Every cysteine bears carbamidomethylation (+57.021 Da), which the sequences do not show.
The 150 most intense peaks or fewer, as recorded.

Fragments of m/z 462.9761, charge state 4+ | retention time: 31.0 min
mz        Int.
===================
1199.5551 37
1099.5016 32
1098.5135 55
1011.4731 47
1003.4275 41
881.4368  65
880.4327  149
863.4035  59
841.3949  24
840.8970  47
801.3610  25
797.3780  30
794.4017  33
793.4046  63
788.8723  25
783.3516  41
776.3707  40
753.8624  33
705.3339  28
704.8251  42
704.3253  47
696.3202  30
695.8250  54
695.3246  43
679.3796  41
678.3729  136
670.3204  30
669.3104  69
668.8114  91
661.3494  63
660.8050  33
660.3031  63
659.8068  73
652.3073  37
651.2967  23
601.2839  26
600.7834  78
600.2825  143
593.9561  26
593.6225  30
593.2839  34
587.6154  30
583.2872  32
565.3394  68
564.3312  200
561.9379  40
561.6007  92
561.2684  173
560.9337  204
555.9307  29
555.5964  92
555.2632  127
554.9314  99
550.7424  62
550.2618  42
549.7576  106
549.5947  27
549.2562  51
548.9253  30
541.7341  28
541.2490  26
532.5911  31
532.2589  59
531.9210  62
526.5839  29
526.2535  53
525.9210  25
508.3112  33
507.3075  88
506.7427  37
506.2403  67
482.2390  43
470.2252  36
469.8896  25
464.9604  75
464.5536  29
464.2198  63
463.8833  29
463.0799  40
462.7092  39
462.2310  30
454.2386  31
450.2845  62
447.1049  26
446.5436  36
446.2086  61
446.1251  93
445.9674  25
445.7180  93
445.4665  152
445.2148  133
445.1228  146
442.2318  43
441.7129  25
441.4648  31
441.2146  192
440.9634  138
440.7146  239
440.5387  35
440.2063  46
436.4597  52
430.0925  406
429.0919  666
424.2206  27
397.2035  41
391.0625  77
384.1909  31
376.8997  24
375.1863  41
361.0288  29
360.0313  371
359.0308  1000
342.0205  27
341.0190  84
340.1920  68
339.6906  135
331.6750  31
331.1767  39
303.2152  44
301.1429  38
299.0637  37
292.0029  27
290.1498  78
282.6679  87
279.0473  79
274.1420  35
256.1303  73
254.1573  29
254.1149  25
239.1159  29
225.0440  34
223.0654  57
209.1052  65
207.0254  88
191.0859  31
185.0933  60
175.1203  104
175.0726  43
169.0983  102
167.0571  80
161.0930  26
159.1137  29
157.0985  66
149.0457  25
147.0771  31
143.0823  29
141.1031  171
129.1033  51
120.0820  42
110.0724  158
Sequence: APSSVAHTSMSDNGGFKR
Match confidence: 99%
Mods: none
Molecular formula: C76H121N25O27S
Cleavages seen: 17 of 17
Protein: U5 small nuclear ribonucleoprotein TSSC4 (TSSC4, Q9Y5U2)
Location: 107-124
Order taken from the database: none
Annotated peaks: 560.9337 y16³⁺, 564.3312 y5, 561.2684 y16³⁺ M+1, 141.1031 a2, 110.0724 imm. H, 445.4665 y17⁴⁺ M+1, 880.4327 y8, 600.2825 y11²⁺, 678.3729 y6, 339.6906 y6²⁺, 445.2148 y17⁴⁺, 549.7576 y10²⁺, 175.1203 y1, 169.0983 b2, 445.7180 y17⁴⁺ M+2, 561.6007 y16³⁺ M+2, 668.8114 y12²⁺, 507.3075 y4, 282.6679 y5²⁺, 600.7834 y11²⁺ M+1, 256.1303 b3, 659.8068 y12-H2O²⁺, 669.3104 y12²⁺ M+1, 340.1920 y6²⁺ M+1, 565.3394 y5 M+1, 506.2403 y9²⁺, 157.0985 int PS-CO, 209.1052 int AH, 881.4368 y8 M+1, 660.3031 y12-H2O²⁺ M+1, 661.3494 y6-NH3, 793.4046 y7, 531.9210 y15³⁺, 450.2845 y3, 446.2086 y12³⁺, 185.0933 int PS, 532.2589 y15³⁺ M+1, 863.4035 y8-NH3, 1098.5135 y10, 695.8250 y13-H2O²⁺ M+1, 840.8970 y16²⁺, 704.3253 y13²⁺, 1011.4731 y9, 303.2152 y2, 175.0726 int SS, 695.3246 y13-H2O²⁺, 442.2318 b5, 120.0820 imm. F, 550.2618 y10²⁺ M+1, 704.8251 y13²⁺ M+1, 679.3796 y6 M+1, 397.2035 y7²⁺, 561.9379 y16³⁺ M+3, 776.3707 y7-NH3, 331.1767 y6-NH3²⁺, 506.7427 y9²⁺ M+1, 1199.5551 y11, 446.5436 y12³⁺ M+1, 470.2252 y13³⁺ M+1, 274.1420 int SSV, 593.2839 y17³⁺, 660.8050 y12-H2O²⁺ M+2, 753.8624 y14²⁺, 794.4017 y7 M+1, 508.3112 y4 M+1, 331.6750 y6-NH3²⁺ M+1, 532.5911 y15³⁺ M+2, 147.0771 int SS-CO, 593.6225 y17³⁺ M+1, 797.3780 y15²⁺, 696.3202 y13-H2O²⁺ M+2, 254.1573 y4²⁺, 239.1159 int HT, 424.2206 b5-H2O, 601.2839 y11²⁺ M+2, 593.9561 y17³⁺ M+2, 541.2490 y10-NH3²⁺, 788.8723 y15-NH3²⁺, 469.8896 y13³⁺, 445.9674 y17⁴⁺ M+3, 841.3949 y16²⁺ M+1

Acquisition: Organism(s): Homo sapiens. Proteins were digested with trypsin. Fragmented by HCD.